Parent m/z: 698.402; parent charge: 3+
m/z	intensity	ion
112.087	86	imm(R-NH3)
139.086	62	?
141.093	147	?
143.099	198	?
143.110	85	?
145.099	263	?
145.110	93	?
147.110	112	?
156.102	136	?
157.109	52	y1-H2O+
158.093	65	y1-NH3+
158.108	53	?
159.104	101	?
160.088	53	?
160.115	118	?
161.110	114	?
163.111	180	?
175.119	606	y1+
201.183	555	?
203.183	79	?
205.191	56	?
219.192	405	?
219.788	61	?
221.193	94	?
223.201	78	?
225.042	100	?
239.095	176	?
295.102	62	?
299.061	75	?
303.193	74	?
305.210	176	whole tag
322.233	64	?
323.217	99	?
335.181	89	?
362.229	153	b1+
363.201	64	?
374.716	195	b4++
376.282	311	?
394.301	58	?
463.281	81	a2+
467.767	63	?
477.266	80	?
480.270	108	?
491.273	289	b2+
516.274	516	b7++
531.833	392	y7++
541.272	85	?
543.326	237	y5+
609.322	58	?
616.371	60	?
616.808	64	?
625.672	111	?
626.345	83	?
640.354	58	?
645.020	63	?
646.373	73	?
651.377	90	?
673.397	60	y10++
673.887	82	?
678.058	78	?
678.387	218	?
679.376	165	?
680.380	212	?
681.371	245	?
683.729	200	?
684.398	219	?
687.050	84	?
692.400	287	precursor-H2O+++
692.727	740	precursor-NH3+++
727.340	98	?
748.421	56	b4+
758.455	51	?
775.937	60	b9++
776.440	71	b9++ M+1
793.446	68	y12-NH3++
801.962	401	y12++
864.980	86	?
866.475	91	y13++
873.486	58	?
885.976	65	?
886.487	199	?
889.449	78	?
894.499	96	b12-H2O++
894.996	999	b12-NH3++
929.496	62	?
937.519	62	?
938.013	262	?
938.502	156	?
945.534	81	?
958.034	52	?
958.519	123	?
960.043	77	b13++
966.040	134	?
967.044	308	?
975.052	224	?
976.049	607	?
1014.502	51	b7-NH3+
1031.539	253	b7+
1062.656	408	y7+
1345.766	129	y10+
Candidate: [iTRAQ8plex]-GETRPADSK[iTRAQ8plex]PGTIR
P(correct): 65%
Next best: none found

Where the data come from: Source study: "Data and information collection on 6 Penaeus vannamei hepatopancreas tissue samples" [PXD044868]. Species sampled: Penaeus vannamei. Experimental condition: material: hepatopancreas; treatment: white spot syndrome virus infection; time: 12 h post infection. The proteins were cleaved with trypsin. The instrument used was Q Exactive HF.